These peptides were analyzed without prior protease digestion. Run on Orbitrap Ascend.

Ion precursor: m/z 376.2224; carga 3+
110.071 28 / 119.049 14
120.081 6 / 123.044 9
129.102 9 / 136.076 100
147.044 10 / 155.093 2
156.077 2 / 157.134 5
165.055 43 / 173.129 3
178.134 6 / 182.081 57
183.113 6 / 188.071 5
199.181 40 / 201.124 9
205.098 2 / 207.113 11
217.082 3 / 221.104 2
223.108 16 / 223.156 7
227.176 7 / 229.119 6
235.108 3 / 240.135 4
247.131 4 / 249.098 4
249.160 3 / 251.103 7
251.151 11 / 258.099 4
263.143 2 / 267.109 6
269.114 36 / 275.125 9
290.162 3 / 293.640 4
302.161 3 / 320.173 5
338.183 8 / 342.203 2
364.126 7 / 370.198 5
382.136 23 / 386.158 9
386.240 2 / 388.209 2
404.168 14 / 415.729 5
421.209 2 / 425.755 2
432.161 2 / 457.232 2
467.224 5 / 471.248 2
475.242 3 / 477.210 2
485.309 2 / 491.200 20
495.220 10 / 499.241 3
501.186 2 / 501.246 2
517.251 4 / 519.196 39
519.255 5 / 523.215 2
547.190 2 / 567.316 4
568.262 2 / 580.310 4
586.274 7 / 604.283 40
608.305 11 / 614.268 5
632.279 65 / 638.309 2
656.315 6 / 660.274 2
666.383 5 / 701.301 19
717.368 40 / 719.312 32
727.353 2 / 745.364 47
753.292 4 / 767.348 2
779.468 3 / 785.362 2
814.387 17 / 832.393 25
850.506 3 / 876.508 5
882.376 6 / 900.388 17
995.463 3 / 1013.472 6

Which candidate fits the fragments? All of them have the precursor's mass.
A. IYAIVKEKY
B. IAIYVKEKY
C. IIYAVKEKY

Select A (IYAIVKEKY).

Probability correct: 0.99
Peak annotations: 136.076 immonium Y, 182.081 y1, 666.383 y5, 567.316 y4, 850.506 y7, 249.160 a2, 779.468 y6, 425.755 y7^2, 421.209 y3-H2O
Probably co-isolated: LLDEHHISY (3+, m/z 376.19): 227.176 b2, 269.114 y2, 342.203 b3, 471.248 b4, 519.255 y4, 608.305 b5, 656.315 y5, 745.364 b6, 785.362 y6, 900.388 y7, 1013.472 y8